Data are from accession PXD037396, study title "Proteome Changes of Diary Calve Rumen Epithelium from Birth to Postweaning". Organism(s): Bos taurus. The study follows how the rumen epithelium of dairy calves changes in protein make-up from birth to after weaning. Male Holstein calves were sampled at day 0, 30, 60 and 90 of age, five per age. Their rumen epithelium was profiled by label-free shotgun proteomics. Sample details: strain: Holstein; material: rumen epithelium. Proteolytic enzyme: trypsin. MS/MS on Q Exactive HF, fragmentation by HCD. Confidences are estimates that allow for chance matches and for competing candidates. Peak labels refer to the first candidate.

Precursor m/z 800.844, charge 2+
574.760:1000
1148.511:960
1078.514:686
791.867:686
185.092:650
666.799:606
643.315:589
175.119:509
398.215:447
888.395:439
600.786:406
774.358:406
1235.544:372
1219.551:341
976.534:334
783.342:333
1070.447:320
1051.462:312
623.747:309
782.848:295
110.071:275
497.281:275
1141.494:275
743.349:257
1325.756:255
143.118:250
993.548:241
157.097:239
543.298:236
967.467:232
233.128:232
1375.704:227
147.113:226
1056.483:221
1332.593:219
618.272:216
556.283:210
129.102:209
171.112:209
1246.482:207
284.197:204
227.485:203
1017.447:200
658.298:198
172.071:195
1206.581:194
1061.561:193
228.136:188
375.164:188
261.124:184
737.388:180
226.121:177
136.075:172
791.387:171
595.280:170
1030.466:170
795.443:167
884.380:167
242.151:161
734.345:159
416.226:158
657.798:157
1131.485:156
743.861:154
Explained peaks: 136.08 (Imm-Y), 175.12 (y1), 743.35 (y13^2+), 884.38 (y7), 1070.45 (y8), 1141.49 (y9)
Candidate: DSVSAAWNTYDTDR
Assignment confidence: probable
Elemental formula: C67H97N19O27; Matched intensity: 9%; From protein: Reticulocalbin-3 (RCN3, Q2KJ39); Residues the ladder does not order: S2-A5, N8-D13